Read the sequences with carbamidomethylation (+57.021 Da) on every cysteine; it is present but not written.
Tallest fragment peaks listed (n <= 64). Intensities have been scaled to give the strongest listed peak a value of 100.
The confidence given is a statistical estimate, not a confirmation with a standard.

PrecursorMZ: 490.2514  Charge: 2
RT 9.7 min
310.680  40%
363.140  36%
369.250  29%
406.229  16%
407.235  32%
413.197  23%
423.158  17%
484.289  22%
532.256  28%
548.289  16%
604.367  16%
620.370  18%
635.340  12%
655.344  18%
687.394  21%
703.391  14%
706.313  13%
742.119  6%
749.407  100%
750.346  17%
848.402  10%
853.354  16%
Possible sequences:
1) TEETISTAK, probability 0.90
Modified residues: none; Calculated monoisotopic mass: 978.4870 Da; Error: +1.3 ppm; Cleavages seen: 3 of 8; Protein's organism: Flavobacterium johnsoniae; Measured neutral mass: 978.488 Da; Residues the ladder does not order: T1-E2, T4-I5, S6-K9
Marked peaks: 310.680 is y6++ | 406.229 is y4 | 620.370 is y6 | 749.407 is y7

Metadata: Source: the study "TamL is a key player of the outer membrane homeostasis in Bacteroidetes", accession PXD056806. Sample source (organism): Flavobacterium johnsoniae. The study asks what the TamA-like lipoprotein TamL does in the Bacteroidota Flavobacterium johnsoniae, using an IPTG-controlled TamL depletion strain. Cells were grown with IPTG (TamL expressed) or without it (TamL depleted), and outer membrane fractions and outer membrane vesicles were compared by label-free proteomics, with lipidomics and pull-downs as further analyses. Outer membrane or OMV proteins digested by FASP with trypsin; nanoLC (C18 Aurora 25 cm, 60 min gradient) on timsTOF Pro with DDA-PASEF. The peptides come from proteins digested with trypsin. Measured on timsTOF Pro.